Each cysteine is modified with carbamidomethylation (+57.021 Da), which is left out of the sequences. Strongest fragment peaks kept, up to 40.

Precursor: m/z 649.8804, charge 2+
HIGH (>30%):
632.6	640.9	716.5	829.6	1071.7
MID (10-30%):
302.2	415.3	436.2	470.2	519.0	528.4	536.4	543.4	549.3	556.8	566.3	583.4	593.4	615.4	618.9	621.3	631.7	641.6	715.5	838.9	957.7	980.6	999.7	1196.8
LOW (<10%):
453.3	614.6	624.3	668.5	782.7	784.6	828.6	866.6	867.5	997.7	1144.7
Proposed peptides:
1. LNNQITSIIFK[+8.0142] [0.99]
Calculated monoisotopic mass: 1297.7485 Da; Mass error: -1.8 ppm; Explained intensity: 63%; Bond coverage: 10 of 10; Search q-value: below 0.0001; Protein match: Phosphoribosylaminoimidazole-succinocarboxamide synthase (purC, A6QFS5); Taxon: Staphylococcus aureus; Observed mass: 1297.746 Da; Order not fixed by the main ion series: none
Explained peaks: y2 (302.2), y3 (415.3), y4 (528.4), y5 (615.4), y6 (716.5), y7 (829.6), y8 (957.7), y9 (1071.7), y9++ (536.4), y10++ (593.4), b4 (470.2), b5 (583.4), b9 (997.7), b10 (1144.7), b4-NH3 (453.3), b5-NH3 (566.3), b8-H2O (866.6), b8-NH3 (867.5), b9-NH3 (980.6), prec-H2O++ (640.9)

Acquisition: The biological material was derived from Staphylococcus aureus subsp. aureus str. Newman. The peptides come from proteins digested with trypsin. MS/MS fragmentation: CID. Low-resolution MS/MS; allow 0.5 m/z on fragment masses.